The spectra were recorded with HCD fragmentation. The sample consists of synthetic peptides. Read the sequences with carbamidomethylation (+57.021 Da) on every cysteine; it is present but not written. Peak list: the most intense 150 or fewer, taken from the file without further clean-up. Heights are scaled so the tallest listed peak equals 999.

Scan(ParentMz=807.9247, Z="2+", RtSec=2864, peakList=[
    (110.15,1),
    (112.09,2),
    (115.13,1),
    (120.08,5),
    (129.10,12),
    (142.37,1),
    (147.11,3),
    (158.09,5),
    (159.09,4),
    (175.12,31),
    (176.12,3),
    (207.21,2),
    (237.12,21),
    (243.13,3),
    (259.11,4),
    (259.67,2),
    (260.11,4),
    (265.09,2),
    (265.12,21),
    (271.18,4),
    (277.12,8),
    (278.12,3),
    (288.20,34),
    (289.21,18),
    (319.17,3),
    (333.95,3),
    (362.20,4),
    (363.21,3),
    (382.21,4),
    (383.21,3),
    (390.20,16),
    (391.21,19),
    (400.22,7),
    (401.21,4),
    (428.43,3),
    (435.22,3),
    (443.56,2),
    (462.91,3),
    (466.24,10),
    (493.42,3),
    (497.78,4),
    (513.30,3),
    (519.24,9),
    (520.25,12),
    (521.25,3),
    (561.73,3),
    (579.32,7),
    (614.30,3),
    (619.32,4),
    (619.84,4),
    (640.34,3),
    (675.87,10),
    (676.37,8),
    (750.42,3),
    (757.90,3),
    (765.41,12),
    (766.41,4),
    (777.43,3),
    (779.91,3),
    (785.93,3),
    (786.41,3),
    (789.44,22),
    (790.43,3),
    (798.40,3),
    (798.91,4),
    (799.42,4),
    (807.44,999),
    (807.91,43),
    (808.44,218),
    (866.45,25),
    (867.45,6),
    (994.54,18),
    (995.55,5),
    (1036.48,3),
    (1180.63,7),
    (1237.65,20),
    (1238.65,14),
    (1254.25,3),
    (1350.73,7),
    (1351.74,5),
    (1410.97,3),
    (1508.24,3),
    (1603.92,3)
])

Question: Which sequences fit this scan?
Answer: TYIGWKTWIFSGR - firm

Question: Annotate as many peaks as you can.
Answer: y1 175.12; y7 866.45; b2 265.12; a2 237.12; y10 1237.65; y8 994.54; y10 isotope 1238.65; int(YIGW) 520.25; y6 765.41; y4 466.24; y11++ 675.87; y11++ isotope 676.37; y11 1350.73; y5 579.32; y9 1180.63; y7 isotope 867.45; y8 isotope 995.55; y1-NH3 158.09; imm F 120.08; precursor-NH3++ 799.42; y6 isotope 766.41; y8++ 497.78; y10++ 619.32; imm W 159.09; precursor-H2O++ 798.91; y3 319.17; b4 435.22; y1 isotope 176.12; b10-NH3++ 640.34; imm R-NH3 112.09